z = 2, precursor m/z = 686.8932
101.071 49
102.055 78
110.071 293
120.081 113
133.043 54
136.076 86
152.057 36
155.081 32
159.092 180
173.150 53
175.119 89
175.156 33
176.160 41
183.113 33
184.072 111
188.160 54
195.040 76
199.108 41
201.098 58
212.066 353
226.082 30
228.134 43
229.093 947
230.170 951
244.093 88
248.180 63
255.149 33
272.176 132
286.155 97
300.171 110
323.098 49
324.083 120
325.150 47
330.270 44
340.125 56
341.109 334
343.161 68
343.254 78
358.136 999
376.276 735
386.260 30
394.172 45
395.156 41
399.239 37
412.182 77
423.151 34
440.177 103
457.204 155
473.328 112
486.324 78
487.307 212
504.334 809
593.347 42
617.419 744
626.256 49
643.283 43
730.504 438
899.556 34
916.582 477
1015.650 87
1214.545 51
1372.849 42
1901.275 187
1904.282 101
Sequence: NNEVWLIQK(tmt) (0.99)
Mods: a TMT 6/10/11-plex tag on K9
Monoisotopic mass: 1371.7713 Da
Precursor error: +0.4 ppm
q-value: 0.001
Species: Homo sapiens
Measured neutral mass: 1371.772 Da
Residues whose order the peaks leave open: none
Assignments: 376.276 y(1), 504.334 y(2), 617.419 y(3), 730.504 y(4), 916.582 y(5), 1015.650 y(6), 229.093 b(2), 358.136 b(3), 457.204 b(4), 643.283 b(5), 486.324 y(2)-H2O, 487.307 y(2)-NH3, 899.556 y(5)-NH3, 212.066 b(2)-NH3, 340.125 b(3)-H2O, 341.109 b(3)-NH3, 440.177 b(4)-NH3, 626.256 b(5)-NH3, 201.098 a(2), 226.082 int NE-H2O, 244.093 int NE, 272.176 int WL-CO, 286.155 int VW, 300.171 int WL, 325.150 int NEV-H2O, 343.161 int NEV, 399.239 int VWL, 101.071 imm. Q, 102.055 imm. E, 159.092 imm. W, 230.170 whole tag

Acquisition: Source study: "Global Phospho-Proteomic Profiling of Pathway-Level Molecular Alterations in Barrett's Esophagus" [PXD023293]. Sample: Homo sapiens. Conditions of this sample: material: esophageal biopsy; multiplexed: Barrett's esophagus, paired adjacent normal and non-Barrett's control biopsies. Protein digestion was performed with trypsin. Run on Q Exactive HF-X. The software merged each recognised isotope cluster into one peak at charge 1.